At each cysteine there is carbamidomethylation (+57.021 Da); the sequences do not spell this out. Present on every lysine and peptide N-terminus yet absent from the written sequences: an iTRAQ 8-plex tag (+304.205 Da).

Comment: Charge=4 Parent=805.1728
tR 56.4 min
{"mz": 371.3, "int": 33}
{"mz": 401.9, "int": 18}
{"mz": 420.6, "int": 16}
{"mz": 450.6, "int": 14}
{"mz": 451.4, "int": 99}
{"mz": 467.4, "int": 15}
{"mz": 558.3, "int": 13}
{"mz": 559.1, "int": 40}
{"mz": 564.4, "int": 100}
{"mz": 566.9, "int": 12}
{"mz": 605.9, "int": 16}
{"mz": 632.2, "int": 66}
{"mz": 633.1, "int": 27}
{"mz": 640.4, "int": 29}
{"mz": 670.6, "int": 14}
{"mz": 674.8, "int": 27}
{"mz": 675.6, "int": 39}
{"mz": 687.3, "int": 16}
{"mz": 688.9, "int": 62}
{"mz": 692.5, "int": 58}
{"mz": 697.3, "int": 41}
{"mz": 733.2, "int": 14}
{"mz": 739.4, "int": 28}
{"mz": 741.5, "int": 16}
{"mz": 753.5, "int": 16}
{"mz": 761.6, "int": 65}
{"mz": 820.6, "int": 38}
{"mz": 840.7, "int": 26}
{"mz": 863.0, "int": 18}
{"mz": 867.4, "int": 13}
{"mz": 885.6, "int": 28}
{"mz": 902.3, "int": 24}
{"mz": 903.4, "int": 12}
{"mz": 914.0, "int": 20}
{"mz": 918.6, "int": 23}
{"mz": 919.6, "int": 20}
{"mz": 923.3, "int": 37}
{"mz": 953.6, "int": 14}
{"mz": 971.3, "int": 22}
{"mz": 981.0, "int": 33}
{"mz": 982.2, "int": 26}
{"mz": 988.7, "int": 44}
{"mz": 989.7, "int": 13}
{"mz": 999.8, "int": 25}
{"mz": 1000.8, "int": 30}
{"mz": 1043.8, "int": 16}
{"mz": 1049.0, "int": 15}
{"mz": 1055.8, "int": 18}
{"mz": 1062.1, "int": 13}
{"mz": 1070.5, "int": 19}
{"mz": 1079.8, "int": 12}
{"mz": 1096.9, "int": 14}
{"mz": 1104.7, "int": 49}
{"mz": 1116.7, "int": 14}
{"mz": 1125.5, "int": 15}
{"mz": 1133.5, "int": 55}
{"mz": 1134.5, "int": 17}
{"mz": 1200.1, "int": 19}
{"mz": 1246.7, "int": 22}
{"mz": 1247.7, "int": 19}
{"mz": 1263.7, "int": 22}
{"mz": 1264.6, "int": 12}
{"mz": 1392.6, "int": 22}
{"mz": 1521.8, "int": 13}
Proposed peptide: HGLEVIYM(+31.99)IEPIDEYCVQQLK (0.90)
Formula: C130[13C]14H229N33[15N]2O43S2
Precursor mass error: -1.2 ppm
Order taken from the database: H1-E4, V5-I6, P11-E14, C16-V17
Fragment assignments:
564.4  y2
451.4  y1
761.6  b10++
692.5  y3
1133.5  y15++
988.7  b14++
697.3  b9++
559.1  b7++
820.6  y4
371.3  b4++
640.4  b8++
840.7  b5 or y11-NH3++
1392.6  b9
1263.7  b18++
1070.5  b15++
741.5  b4
953.6  b6
1116.7  b7
1521.8  b10
1079.8  y6

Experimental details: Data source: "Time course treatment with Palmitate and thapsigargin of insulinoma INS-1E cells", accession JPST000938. The sample was obtained from Rattus rattus. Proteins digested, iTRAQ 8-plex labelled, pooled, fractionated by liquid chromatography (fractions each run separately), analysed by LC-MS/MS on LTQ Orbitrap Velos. Experimental condition: material: INS-1E insulinoma cells; strain: INS-1E. The proteins were cleaved with trypsin. Fragment spectra were generated by CID and measured on LTQ Orbitrap Velos. Fragment m/z values are accurate only to about 0.5.